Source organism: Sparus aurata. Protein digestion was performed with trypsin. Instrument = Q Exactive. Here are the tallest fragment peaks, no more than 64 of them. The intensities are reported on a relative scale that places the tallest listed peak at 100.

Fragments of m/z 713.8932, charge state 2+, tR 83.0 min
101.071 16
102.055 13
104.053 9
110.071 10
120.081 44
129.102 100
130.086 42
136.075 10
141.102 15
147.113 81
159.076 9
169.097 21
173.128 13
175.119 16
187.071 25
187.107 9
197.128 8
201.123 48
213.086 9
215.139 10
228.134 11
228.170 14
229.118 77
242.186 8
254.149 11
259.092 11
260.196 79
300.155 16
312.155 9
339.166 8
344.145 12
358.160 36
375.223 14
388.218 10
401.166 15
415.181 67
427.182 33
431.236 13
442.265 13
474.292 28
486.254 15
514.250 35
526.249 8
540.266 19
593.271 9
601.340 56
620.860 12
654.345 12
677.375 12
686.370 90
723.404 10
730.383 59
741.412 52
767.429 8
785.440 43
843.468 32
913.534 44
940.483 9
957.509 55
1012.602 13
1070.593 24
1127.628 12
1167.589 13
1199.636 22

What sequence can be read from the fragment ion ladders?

Precursor: m/z 713.8932; charge: 2+; neutral mass: 1425.772 Da.

The y-ion series, read from the C-terminus, with a start of 19.018 (water plus a proton):
y1 147.113: +128.095 = K
y2 260.196: +113.083 = L/I
y3 375.223: +115.027 = D
y4 474.292: +99.069 = V
y6 686.370: +212.078 = a gap (could be D + P, in either order)
y7 785.440: +99.070 = V
y8 913.534: +128.094 = K
y9 1012.602: +99.068 = V
y10 1127.628: +115.026 = D
Subtracting the last y ion from MH+: 299.15 = a gap (could be L/I + W, in either order)

b series, read from the N-terminus, beginning at a proton (1.007):
b(n) 187.071: +186.064 = a gap (could be W, or A + D, or E + G, in either order)
b(n) 300.155: +113.084 = L/I
b(n) 415.181: +115.026 = D
b(n) 514.250: +99.069 = V
b(n) 741.412: +227.162 = a gap (could be K + V, in either order)
b(n) 1167.589: +426.177 = an unassigned stretch
From: last b ion; to: whole peptide (MH+ - H2O); difference: 241.18 = a gap (could be K + L/I, in either order)

Reading, N- to C-terminus: [186.064 Da]LDVKV[212.078 Da]VDLK (unresolved stretches are given as masses). L = Leu or Ile.

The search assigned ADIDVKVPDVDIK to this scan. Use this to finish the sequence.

Gap 186.064 -> AD (186.064)
Gap 212.078 -> PD (212.080)
The peptide's calculated mass is 1425.772 Da.

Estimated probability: 0.99
Peaks accounted for: y1-18 (129.102) | y6 (686.370) | y1 (147.113) | y2 (260.196) | internal-DI (229.118) | b4 (415.181) | b7 (741.412) | internal-DI-28 (201.123) | y8 (913.534) | y7 (785.440) | y1-17 (130.086) | b5 (514.250) | internal-PDVD (427.182) | y4 (474.292) | b2 (187.071) | internal-PDVDI (540.266) | b3 (300.155) | a5 (486.254) | internal-VK (228.170) | y3 (375.223) | y9 (1012.602) | internal-DVKV (442.265) | b11 (1167.589) | y11(2+) (620.860) | internal-DID (344.145) | y10 (1127.628) | b7-18 (723.404) | internal-VPD (312.155) | a2 (159.076) | internal-PD (213.086) | internal-VP (197.128) | y7-18 (767.429) | y2-18 (242.186)